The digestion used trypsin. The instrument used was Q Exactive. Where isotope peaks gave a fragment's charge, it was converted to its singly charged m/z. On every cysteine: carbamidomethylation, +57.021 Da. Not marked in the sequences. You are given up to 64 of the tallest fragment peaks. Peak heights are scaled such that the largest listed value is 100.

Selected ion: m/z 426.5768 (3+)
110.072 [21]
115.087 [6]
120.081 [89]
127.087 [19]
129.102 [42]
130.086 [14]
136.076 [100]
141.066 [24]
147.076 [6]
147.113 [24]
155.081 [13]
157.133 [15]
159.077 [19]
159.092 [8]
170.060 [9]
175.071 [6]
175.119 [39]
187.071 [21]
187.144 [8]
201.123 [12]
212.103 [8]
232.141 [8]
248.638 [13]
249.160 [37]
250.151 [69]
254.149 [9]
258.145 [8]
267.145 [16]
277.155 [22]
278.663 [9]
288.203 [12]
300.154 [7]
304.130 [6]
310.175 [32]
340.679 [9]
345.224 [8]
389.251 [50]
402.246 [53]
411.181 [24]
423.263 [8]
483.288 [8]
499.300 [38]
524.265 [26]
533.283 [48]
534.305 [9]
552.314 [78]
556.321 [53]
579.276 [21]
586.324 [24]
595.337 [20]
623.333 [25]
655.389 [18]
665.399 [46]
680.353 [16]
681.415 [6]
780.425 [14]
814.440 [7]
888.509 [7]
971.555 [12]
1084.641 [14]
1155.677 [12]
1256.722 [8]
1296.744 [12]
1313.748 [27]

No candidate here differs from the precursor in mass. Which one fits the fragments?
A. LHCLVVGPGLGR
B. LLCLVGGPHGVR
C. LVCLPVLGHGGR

A
Matched b and y fragment ions: 12 for A, 2 for B and 4 for C.

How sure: 99%
Labelled peaks: y(1) at 175.119; y(2) at 232.141; y(3) at 345.224; y(4) at 402.246; y(5) at 499.300; y(5)++ at 250.151; y(6) at 556.321; y(6)++ at 278.663; y(7) at 655.389; b(3) at 411.181; b(4) at 524.265; b(5) at 623.333; a(5) at 595.337; int(GPG) at 212.103; int(VGP) at 254.149; imm(H) at 110.072